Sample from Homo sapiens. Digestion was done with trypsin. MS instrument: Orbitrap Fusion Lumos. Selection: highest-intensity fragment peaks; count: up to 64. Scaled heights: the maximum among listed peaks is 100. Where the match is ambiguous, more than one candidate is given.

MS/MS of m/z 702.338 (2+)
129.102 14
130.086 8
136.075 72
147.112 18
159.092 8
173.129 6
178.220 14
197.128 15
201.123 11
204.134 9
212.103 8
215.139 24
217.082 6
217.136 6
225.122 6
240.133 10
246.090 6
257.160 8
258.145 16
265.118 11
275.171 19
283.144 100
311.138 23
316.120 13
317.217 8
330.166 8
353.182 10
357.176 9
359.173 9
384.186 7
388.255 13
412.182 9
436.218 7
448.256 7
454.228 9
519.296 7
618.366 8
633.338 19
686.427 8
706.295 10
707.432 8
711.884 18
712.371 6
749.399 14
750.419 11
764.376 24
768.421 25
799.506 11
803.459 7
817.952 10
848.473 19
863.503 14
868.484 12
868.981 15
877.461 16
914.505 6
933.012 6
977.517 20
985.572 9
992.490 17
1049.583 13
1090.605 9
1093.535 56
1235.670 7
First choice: FYTDLMNMIQK [very high]
Modified residues: none; Calculated mass: 1402.6625 Da; Share of listed intensity explained: 51%; Backbone bonds with an ion: 9 of 10; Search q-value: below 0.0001; From protein: Anion exchange transporter (SLC26A7, Q8TE54); Position in protein: 519-529; Species: Homo sapiens; Precursor neutral mass: 1402.661 Da; Residues whose order the peaks leave open: F1-Y2
Fragment ions:
129.102 14 y1-H2O
130.086 8 y1-NH3
136.075 72 immonium Y
147.112 18 y1
159.092 8 n/a
173.129 6 n/a
178.220 14 n/a
197.128 15 n/a
201.123 11 n/a
204.134 9 n/a
212.103 8 n/a
215.139 24 n/a
217.082 6 internal-TD
217.136 6 n/a
225.122 6 n/a
240.133 10 n/a
246.090 6 internal-MN
257.160 8 y2-H2O
258.145 16 y2-NH3
265.118 11 internal-YT
275.171 19 y2
283.144 100 a2
311.138 23 b2
316.120 13 n/a
317.217 8 n/a
330.166 8 internal-TDL
353.182 10 n/a
357.176 9 n/a
359.173 9 internal-LMN
384.186 7 n/a
388.255 13 y3
412.182 9 b3
436.218 7 n/a
448.256 7 n/a
454.228 9 n/a
519.296 7 y4
618.366 8 n/a
633.338 19 y5
686.427 8 n/a
706.295 10 n/a
707.432 8 n/a
711.884 18 n/a
712.371 6 n/a
749.399 14 n/a
750.419 11 n/a
764.376 24 y6
768.421 25 n/a
799.506 11 n/a
803.459 7 n/a
817.952 10 n/a
848.473 19 n/a
863.503 14 n/a
868.484 12 n/a
868.981 15 n/a
877.461 16 y7
914.505 6 n/a
933.012 6 n/a
977.517 20 n/a
985.572 9 n/a
992.490 17 y8
1049.583 13 n/a
1090.605 9 n/a
1093.535 56 y9
1235.670 7 n/a